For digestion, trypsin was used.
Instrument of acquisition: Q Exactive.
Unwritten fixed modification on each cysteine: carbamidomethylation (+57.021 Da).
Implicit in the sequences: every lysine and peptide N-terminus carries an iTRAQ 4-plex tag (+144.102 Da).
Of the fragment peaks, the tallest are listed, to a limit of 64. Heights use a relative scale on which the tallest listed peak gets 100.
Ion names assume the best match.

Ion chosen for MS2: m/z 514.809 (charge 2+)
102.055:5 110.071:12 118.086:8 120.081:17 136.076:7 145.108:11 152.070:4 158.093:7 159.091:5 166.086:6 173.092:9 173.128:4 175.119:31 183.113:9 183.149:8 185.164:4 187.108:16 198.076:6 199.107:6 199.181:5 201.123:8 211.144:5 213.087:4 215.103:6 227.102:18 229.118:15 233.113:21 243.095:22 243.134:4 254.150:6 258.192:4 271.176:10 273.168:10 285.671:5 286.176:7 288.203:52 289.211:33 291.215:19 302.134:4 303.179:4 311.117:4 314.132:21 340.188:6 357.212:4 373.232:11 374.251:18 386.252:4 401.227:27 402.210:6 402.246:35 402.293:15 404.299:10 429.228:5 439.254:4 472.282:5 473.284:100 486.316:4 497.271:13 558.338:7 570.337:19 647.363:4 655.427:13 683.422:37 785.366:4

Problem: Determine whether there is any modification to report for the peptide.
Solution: No, none.

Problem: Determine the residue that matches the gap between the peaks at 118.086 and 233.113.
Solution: The observed gap, 115.027, agrees with the residue mass of aspartate (D), 115.027.

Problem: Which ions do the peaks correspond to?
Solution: 118.086 is y1; 145.108 is whole tag; 215.103 is y2-H2O; 233.113 is y2; 303.179 is b2; 374.251 is a3; 402.246 is b3; 439.254 is internal PIID; 473.284 is b4; 570.337 is b5; 655.427 is a6; 683.422 is b6

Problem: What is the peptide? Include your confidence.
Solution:
1. TGVAPIIDV, 0.99

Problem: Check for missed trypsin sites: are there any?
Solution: The peptide contains none.

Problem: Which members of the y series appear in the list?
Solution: y1 and y2.